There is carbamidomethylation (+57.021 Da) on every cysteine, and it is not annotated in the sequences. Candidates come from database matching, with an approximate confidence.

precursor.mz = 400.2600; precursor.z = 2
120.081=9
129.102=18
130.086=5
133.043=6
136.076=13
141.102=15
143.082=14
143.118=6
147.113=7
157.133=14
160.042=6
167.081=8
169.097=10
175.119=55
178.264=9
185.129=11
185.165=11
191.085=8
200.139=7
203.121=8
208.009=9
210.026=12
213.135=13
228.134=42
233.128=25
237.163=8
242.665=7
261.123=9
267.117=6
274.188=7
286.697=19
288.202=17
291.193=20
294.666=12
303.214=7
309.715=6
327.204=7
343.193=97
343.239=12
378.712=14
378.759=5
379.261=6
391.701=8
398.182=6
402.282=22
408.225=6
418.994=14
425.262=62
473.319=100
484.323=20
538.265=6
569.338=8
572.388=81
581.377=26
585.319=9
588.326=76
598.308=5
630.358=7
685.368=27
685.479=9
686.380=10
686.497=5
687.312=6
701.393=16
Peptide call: [Carbamyl]-ALVAVKR
ID confidence: 85%
Modifications: carbamylation on the N-terminus | Intensity explained: 32% | Cleavages seen: 6 of 6 | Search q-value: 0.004 | Order not shown by the fragments: none
Peak assignments:
mz,ion
175.119,y1
200.139,a2
228.134,b2
237.163,y4++
286.697,y5++
303.214,y2
327.204,b3
343.239,y6++
402.282,y3
473.319,y4
572.388,y5

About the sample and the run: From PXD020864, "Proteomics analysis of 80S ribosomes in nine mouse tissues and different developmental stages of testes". Sample organism: Mus musculus. Sample details: material: kidney; time: adult; extract: 80S ribosome (monosome) proteins. The peptides result from digestion with trypsin. Instrument: Orbitrap Fusion Lumos (fragmentation by HCD).